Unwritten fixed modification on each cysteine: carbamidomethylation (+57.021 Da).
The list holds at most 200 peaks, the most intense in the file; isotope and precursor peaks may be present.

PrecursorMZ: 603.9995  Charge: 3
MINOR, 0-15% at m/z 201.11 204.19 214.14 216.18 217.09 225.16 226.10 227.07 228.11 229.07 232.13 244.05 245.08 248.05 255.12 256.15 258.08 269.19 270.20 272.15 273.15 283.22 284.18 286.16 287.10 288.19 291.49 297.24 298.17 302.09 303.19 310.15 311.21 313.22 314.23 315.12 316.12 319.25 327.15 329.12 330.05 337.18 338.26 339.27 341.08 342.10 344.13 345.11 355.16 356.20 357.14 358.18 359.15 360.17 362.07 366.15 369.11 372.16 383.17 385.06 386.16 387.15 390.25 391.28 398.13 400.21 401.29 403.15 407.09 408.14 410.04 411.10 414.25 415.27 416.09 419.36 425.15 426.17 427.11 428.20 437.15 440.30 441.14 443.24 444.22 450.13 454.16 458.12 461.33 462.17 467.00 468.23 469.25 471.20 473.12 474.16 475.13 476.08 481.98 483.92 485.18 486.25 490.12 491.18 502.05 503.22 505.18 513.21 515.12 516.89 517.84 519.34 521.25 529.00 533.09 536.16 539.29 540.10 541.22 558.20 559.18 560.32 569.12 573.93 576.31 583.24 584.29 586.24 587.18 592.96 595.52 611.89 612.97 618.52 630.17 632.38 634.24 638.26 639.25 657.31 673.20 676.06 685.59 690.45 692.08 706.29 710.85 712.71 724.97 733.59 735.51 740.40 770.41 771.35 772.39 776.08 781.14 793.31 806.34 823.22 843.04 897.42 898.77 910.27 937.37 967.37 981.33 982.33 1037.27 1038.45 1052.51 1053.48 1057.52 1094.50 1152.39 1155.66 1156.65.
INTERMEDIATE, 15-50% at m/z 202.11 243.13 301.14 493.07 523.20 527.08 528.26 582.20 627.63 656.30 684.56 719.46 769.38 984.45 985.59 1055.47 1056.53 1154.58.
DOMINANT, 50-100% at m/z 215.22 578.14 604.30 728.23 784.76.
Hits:
1) EIISNVVASQIESHKR - 99%
Share of listed intensity explained: 38% | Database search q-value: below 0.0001 | Protein: tRNA N6-adenosine threonylcarbamoyltransferase (tsaD, O05518) | Position in protein: 29-44 | Residues whose order the peaks leave open: E1-I2, I11-S13, K15-R16
Assigned peaks:
mz,ion
303.19,y2
440.30,y3
769.38,y6
897.42,y7
984.45,y8
1055.47,y9
528.26,y9(2+)
627.63,y11(2+)
684.56,y12(2+)
728.23,y13(2+)
784.76,y14(2+)
523.20,y14(3+)
243.13,b2
443.24,b4
519.34,y9-18(2+)
225.16,b2-18
215.22,a2
578.14,y10(2+) or b11(2+)
638.26,b6-18 or y5-18
656.30,y5 or b6
1154.58,y10 or b11
770.41,y6 M+1
1056.53,y9 M+1

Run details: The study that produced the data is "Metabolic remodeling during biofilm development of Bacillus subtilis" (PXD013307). The sample was sourced from Bacillus subtilis subsp. subtilis NCIB 3610 = ATCC 6051 = DSM 10. Conditions of this sample: strain: NCIB 3610; material: pellicle biofilm cells; time: 32 h. Proteolysis: trypsin. Fragmentation method: HCD. The fragment scans are low resolution (about ±0.5 m/z).